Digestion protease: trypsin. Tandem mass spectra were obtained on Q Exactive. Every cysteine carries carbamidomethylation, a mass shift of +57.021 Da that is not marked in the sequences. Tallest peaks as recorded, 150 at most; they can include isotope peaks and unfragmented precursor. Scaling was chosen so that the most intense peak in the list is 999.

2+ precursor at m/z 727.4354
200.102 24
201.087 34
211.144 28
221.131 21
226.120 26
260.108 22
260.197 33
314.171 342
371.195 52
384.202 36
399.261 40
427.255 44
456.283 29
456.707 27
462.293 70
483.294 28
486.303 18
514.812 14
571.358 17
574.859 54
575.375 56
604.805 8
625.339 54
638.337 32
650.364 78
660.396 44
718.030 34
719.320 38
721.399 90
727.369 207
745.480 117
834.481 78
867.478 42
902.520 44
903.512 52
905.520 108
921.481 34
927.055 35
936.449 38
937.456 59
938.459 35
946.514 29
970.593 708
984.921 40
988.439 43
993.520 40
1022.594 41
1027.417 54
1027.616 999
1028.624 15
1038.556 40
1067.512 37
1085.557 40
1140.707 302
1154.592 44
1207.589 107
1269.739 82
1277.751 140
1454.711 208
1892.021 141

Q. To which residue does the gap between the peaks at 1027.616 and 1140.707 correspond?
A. The spacing comes out at 113.091. That corresponds to leucine or isoleucine (L/I), residue mass 113.084.

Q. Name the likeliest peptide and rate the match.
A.
#1 LAELGPQGLITTLK (0.99)

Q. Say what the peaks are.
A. int(AE) (201.087) | int(PQ) (226.120) | y2 (260.197) | b3 (314.171) | int(AELG) (371.195) | a4 (399.261) | b4 (427.255) | y4 (462.293) | y5 (575.375) | y7 (745.480) | y9 (970.593) | y10 (1027.616) | y10 M+1 (1028.624) | y11 (1140.707) | y12 (1269.739)
Likely co-fragmented peptide: RGVLKPGVELVEPTSGNTGIALAYVAAAR [z=4] - y6 (650.364) | y7 (721.399) | y8 (834.481) | y9 (905.520) | b12 (1277.751) | b19 (1892.021)